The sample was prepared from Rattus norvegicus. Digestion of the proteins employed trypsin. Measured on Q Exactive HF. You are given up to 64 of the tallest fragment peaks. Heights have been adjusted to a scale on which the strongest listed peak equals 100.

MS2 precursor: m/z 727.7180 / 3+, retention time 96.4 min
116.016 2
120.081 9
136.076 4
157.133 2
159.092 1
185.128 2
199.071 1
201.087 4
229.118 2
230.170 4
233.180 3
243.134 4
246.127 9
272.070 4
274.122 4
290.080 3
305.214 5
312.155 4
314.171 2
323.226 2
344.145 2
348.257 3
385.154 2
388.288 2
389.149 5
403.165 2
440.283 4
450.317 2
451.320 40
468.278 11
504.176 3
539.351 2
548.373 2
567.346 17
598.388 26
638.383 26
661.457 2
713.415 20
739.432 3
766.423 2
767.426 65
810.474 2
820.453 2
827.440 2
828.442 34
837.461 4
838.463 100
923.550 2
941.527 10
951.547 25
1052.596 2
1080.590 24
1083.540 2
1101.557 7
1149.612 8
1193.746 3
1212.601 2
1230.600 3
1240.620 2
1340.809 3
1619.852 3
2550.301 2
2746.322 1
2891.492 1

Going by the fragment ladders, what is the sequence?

The precursor at m/z 727.7180 with charge 3+ has a neutral mass of 2180.132 Da.

From the C-terminus, the y series, with water plus one proton (19.018) as its origin:
y1 451.320: +432.302 = K(+304.21)
y2 598.388: +147.068 = F
y3 713.415: +115.027 = D
y4 828.442: +115.027 = D
y5 941.527: +113.085 = L/I
y6 1101.557: +160.030 = C(+57.02)
y7 1230.600: +129.043 = E
Between the last y ion and the whole peptide (MH+): 950.54 = a gap (residues unknown)

From a start of one proton (1.007), the b ions read from the N-terminal end:
b1 468.278: +467.271 = Y with the terminal +304.21
b2 567.346: +99.068 = V
b3 638.383: +71.037 = A
b4 767.426: +129.043 = E
b5 838.463: +71.037 = A
b6 951.547: +113.084 = L/I
b7 1080.590: +129.043 = E
b8 1240.620: +160.030 = C(+57.02)

Match: [TMTpro]-YVAEALEC[Carbamidomethyl]LDDFK[TMTpro], calculated mass 2180.132 Da. Caveat: nothing in these steps tells L from I.

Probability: 99%
What each peak is: 838.463: b5; 767.426: b4; 451.320: y1; 828.442: y4; 638.383: b3; 598.388: y2; 951.547: b6; 1080.590: b7; 713.415: y3; 567.346: b2; 468.278: b1; 941.527: y5; 246.127: internal-C[Carbamidomethyl]L-CO; 120.081: F immonium; 1101.557: y6; 305.214: intact tag; 389.149: internal-C[Carbamidomethyl]LD; 201.087: internal-AE; 272.070: internal-EC[Carbamidomethyl]-H2O; 274.122: internal-C[Carbamidomethyl]L; 440.283: a1; 136.076: Y immonium; 243.134: internal-LE; 739.432: a4; 290.080: internal-EC[Carbamidomethyl]; 504.176: internal-C[Carbamidomethyl]LDD; 1230.600: y7; 157.133: internal-AL-CO; 1240.620: b8; 344.145: internal-LDD; 1052.596: a7; 185.128: internal-AL; 1083.540: y6-H2O; 820.453: b5-H2O; 923.550: a6; 229.118: internal-LD; 385.154: internal-LEC[Carbamidomethyl]-H2O; 314.171: internal-EAL; 403.165: internal-LEC[Carbamidomethyl]; 539.351: a2